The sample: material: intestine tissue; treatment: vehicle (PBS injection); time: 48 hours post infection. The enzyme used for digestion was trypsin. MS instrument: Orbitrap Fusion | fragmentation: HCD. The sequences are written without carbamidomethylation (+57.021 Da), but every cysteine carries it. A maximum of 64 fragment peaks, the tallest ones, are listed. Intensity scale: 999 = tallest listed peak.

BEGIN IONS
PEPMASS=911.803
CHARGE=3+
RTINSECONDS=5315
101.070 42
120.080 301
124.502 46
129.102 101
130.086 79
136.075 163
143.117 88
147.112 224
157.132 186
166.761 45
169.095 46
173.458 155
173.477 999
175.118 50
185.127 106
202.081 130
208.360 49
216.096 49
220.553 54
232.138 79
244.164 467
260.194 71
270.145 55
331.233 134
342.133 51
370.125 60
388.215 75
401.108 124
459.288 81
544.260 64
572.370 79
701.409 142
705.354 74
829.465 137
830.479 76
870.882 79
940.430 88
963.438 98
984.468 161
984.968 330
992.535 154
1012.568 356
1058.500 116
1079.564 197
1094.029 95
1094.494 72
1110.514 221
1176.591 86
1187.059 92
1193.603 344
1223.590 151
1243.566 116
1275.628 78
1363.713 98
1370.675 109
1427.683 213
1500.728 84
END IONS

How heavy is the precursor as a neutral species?
2732.387 Da, which is the difference m/z − 1.00728 multiplied by 3.

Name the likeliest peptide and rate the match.
AIANTPHEEFLFGINSYQELQALK, very high

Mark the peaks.
| m/z | ion |
|---|---|
| 147.112 | y1 |
| 260.194 | y2 |
| 331.233 | y3 |
| 459.288 | y4 |
| 572.370 | y5 |
| 701.409 | y6 |
| 829.465 | y7 |
| 992.535 | y8 |
| 1079.564 | y9 |
| 1193.603 | y10 |
| 1363.713 | y12 |
| 185.127 | b2 |
| 705.354 | b7 |
| 963.438 | b9 |
| 1110.514 | b10 |
| 1223.590 | b11 |
| 1370.675 | b12 |
| 1427.683 | b13 |
| 129.102 | y1-H2O |
| 130.086 | y1-NH3 |
| 1176.591 | y10-NH3 |
| 157.132 | a2 |
| 202.081 | int NS |
| 216.096 | int NT |
| 101.070 | immonium Q |
| 120.080 | immonium F |
| 136.075 | immonium Y |

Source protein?
Collagen alpha-6(VI) chain-like protein (ROHU_035255, A0A498LQS3), residues 349 to 372; number of other genes with the same peptide: 1.